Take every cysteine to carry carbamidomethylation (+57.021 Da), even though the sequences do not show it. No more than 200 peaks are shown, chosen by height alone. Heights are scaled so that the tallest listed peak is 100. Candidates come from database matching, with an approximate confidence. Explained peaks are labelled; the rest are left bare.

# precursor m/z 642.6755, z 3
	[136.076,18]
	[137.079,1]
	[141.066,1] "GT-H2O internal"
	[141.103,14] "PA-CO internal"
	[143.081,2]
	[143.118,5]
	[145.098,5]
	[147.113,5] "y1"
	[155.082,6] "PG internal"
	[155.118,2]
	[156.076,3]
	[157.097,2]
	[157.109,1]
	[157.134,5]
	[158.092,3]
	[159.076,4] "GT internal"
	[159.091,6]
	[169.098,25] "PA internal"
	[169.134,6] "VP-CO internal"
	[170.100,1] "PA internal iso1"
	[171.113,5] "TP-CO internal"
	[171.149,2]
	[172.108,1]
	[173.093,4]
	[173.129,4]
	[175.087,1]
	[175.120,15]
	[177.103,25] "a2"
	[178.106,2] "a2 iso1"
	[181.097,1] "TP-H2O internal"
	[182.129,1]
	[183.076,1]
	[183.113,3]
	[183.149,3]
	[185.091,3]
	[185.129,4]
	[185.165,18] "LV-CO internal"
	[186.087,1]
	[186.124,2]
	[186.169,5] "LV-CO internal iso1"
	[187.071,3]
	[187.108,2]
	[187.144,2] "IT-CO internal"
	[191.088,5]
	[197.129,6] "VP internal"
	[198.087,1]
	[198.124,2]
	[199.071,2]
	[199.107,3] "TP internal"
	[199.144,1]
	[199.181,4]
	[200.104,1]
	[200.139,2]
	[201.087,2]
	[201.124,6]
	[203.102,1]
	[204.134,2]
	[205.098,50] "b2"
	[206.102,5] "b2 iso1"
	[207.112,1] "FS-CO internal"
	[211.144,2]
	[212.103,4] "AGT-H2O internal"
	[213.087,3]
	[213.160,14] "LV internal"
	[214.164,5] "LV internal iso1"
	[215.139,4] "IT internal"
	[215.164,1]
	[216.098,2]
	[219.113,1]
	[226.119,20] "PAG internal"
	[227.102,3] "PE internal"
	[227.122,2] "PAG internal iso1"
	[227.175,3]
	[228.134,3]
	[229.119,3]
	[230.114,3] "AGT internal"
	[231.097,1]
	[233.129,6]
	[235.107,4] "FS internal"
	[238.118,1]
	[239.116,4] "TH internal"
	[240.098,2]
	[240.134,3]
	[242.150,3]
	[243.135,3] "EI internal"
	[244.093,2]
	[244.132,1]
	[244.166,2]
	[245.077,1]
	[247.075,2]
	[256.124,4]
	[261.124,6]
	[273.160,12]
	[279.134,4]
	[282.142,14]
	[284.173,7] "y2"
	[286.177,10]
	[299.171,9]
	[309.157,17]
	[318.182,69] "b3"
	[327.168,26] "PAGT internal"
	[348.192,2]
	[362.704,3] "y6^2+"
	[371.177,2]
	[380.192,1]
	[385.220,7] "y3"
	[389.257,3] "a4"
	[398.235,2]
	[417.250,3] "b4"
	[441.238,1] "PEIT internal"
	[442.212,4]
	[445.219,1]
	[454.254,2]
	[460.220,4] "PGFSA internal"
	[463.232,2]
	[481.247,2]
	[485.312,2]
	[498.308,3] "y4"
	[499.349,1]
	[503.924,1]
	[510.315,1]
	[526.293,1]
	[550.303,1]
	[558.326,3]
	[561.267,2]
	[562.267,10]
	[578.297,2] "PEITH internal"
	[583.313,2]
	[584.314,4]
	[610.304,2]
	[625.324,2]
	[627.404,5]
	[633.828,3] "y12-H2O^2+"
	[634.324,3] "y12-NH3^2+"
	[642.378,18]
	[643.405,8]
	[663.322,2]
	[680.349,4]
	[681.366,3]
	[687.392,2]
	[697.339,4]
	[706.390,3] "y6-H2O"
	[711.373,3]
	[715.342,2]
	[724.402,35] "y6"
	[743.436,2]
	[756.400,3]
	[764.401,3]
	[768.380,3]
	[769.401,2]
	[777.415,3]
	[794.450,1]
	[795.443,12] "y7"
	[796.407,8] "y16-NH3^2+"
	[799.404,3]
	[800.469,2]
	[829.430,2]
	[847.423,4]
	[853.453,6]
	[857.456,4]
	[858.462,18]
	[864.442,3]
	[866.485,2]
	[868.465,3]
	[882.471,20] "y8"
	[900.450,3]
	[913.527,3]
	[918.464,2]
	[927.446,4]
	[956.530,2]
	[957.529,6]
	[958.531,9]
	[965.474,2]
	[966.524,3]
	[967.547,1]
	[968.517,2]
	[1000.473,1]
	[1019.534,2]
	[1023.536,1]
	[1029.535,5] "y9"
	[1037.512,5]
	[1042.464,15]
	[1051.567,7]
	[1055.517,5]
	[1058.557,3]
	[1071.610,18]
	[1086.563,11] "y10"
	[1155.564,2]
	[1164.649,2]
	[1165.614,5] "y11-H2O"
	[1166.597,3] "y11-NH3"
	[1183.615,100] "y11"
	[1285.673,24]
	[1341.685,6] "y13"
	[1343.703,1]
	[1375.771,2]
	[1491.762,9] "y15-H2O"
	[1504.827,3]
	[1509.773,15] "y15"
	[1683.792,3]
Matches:
- GFLVPAGTPGFSAPEITHK	near certain
Mods: none | Intensity explained: 53% | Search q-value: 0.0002

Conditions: Organism: Streptomyces rimosus subsp. rimosus. Multi-omics comparison of wild-type Streptomyces rimosus with a classical-mutagenesis oxytetracycline hyperproducer, and a derivative in which the oxytetracycline cluster was deleted, grown in mannitol minimal medium. Label-free proteomes were taken during the oxytetracycline production phase (24 h) in biological triplicates. The runs here are MaxQuant peak-list partitions that each contain spectra from all samples. The sample: material: cells. The proteins had been digested by trypsin. Measurements were performed with Q Exactive HF as the instrument. The peak lists were processed by MaxQuant, which moves fragments of known charge to their 1+ m/z.